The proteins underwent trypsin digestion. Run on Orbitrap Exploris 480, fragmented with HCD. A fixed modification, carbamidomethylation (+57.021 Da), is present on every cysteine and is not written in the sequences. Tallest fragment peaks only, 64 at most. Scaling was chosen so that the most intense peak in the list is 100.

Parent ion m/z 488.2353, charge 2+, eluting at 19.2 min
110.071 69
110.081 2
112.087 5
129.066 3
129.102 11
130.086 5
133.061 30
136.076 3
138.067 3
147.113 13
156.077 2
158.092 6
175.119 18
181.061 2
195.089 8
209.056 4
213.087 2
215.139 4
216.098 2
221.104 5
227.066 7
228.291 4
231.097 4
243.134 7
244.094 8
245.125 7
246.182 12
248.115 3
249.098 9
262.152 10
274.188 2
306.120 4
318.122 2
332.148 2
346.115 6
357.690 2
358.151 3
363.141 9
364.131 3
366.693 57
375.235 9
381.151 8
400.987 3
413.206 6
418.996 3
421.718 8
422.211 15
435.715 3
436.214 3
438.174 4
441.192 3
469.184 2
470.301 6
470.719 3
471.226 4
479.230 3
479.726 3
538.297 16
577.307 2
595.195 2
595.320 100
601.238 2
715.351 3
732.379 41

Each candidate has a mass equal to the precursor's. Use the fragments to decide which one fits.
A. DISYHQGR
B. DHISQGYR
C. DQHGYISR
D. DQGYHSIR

The answer is DQHGYISR, option C.

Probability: 0.99
Fragment assignments:
immonium H 110.071
immonium R-NH3 112.087
immonium Y 136.076
y1-NH3 158.092
y1 175.119
int. HG 195.089
a2 216.098
b2-NH3 227.066
b2 244.094
y2-NH3 245.125
y2 262.152
y6-H2O 2+ 357.690
int. HGY 358.151
b3-H2O 363.141
y6 2+ 366.693
y3 375.235
b3 381.151
y7-H2O 2+ 421.718
y7-NH3 2+ 422.211
b4 438.174
prec-H2O 2+ 479.230
prec-NH3 2+ 479.726
y4 538.297
y5-H2O 577.307
y5 595.320
b5 601.238
y6-NH3 715.351
y6 732.379